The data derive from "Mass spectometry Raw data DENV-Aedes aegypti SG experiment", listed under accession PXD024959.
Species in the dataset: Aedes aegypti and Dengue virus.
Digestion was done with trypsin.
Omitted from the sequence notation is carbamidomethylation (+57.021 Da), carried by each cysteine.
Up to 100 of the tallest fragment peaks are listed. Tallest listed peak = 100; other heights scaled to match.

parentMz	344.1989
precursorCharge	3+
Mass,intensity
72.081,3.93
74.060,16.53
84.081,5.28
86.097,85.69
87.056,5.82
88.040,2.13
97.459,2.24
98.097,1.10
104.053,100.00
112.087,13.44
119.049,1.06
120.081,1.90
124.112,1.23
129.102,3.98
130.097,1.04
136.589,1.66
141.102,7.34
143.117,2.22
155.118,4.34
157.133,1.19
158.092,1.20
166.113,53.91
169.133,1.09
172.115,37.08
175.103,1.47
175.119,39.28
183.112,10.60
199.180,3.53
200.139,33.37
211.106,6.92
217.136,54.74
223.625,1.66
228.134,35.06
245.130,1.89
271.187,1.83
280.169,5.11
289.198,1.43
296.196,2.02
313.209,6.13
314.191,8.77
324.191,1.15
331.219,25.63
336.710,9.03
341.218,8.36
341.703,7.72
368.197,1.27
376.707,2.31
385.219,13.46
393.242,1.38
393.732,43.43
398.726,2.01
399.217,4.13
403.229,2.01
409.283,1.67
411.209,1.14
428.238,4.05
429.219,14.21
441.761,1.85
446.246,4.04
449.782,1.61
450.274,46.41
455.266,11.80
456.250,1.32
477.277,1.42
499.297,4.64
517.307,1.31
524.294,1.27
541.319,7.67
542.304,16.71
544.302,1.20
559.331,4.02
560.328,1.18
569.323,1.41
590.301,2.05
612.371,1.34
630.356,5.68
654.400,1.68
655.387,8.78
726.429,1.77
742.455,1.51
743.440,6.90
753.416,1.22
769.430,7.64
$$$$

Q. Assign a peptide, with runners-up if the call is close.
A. MLNILN(+0.98)RR
Confidence: strong, 90%
Other candidates: MLNIIN(+0.98)RR (very weak, 10%)
Mass alone cannot separate the I and L versions.

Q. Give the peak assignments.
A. [(86.097, "L/I immonium"), (87.056, "N immonium"), (104.053, "M immonium"), (112.087, "R-17 immonium"), (158.092, "y1-17"), (166.113, "y2^2"), (175.119, "y1"), (200.139, "internal-LN-28"), (217.136, "a2"), (223.625, "y3^2"), (228.134, "internal-LN"), (245.130, "b2"), (280.169, "y4^2"), (313.209, "y2-18"), (314.191, "y2-17"), (331.219, "y2"), (336.710, "y5^2"), (341.218, "internal-LNI"), (385.219, "y6-17^2"), (393.732, "y6^2"), (428.238, "y3-18"), (429.219, "y3-17"), (441.761, "y7-17^2"), (446.246, "y3"), (450.274, "y7^2"), (541.319, "y4-18"), (542.304, "y4-17"), (559.331, "y4"), (655.387, "y5-17"), (769.430, "y6-17")]

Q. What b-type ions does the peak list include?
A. b2.